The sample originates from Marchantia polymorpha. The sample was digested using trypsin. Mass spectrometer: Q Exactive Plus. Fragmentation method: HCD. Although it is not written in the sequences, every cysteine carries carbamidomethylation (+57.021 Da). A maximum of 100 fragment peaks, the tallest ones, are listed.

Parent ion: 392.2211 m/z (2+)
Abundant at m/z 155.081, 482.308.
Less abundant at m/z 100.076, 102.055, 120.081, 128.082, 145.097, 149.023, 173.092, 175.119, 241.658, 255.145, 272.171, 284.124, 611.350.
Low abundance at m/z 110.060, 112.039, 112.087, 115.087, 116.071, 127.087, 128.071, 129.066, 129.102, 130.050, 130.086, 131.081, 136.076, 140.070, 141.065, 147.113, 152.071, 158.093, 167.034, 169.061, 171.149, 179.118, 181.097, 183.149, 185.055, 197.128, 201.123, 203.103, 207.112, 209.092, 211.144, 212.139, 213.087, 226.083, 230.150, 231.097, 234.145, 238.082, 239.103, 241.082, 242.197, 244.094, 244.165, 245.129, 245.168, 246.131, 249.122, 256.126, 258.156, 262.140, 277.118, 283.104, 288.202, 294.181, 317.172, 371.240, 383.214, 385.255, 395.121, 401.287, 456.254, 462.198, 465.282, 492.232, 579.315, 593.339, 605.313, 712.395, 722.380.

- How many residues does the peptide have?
  7 residues in total.

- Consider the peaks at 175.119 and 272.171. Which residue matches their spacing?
  The interval measures 97.052 and matches proline (P), residue mass 97.053.

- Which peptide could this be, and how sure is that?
  ATEPLPR [confident]

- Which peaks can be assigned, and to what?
  102.055: Imm-E, 112.087: Imm-R-NH3, 145.097: a2, 155.081: b2-H2O, 158.093: y1-NH3, 173.092: b2, 175.119: y1, 183.149: internal PL-CO, 203.103: internal TE-CO, 211.144: internal PL, 213.087: internal TE-H2O, 231.097: internal TE, 241.658: y4++, 255.145: y2-NH3, 272.171: y2, 284.124: b3-H2O, 383.214: prec-H2O++, 385.255: y3, 465.282: y4-NH3, 482.308: y4, 593.339: y5-H2O, 611.350: y5, 712.395: y6

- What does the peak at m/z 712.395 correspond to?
  mz=712.395; ion=y6; description=the last 6 residues (TEPLPR), charge 1+

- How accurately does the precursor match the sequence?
  With a calculated m/z of 392.2216, the error comes to -1.3 ppm.

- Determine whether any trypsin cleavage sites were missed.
  There are none.

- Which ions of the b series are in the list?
  b2.